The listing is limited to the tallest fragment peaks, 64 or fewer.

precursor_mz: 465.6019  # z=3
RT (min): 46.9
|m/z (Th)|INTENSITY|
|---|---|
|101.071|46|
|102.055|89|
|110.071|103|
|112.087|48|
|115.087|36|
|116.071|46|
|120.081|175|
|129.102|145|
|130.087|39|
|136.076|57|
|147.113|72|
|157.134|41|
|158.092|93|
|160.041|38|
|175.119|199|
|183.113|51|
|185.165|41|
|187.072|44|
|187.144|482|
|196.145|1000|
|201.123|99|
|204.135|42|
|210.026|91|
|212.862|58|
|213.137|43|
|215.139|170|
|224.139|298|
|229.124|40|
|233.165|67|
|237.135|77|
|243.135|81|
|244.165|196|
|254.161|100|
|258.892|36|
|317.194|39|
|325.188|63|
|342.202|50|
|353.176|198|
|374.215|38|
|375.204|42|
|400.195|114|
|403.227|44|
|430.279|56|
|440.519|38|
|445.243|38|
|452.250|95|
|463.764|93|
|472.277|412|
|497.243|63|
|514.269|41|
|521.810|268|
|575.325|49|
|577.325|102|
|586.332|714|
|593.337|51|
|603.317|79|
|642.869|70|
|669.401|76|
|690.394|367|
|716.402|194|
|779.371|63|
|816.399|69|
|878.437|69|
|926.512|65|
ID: none found

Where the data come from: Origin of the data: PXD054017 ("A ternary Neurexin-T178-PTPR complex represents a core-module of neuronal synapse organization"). Species in the dataset: Mus musculus and Rattus norvegicus. The protease used was trypsin.